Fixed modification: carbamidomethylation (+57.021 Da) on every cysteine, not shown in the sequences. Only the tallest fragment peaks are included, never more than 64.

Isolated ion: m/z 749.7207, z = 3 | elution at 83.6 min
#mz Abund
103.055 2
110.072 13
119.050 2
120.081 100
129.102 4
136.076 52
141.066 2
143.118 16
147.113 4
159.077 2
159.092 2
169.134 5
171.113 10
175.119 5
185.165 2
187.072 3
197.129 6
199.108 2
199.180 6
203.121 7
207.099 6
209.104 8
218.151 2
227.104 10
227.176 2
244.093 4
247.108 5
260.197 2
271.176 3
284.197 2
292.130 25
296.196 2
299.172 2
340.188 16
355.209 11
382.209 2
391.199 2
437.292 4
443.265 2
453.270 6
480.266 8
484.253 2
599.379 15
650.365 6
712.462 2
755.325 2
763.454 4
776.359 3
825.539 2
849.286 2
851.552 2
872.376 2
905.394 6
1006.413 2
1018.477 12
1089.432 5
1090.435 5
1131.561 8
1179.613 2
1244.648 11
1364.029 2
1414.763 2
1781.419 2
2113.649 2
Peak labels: 110.072 [imm H], 129.102 [y1-H2O], 136.076 [imm Y], 143.118 [a2], 147.113 [y1], 171.113 [b2], 260.197 [y2], 284.197 [int. AVL], 340.188 [int. IPE], 453.270 [int. LIPE], 599.379 [y5], 712.462 [y6], 825.539 [y7], 1089.432 [b10], 1090.435 [b10 13C]
Proposed peptides:
1) GLAHDEMYGDYAVLIPELLK	0.90
Modified residues: none | Molecular formula: C103H159N23O31S | Residues the ladder does not order: G1-L2, A3-D10, Y11-V13, P16-L18

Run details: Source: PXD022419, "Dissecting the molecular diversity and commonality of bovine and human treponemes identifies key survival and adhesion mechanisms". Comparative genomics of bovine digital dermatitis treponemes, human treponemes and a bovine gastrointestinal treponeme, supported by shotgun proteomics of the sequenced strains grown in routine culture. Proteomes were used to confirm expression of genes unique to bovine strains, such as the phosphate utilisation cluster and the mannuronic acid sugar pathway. Sample details: material: cell pellet. The digest was prepared with trypsin. The mass spectrometer was Q Exactive.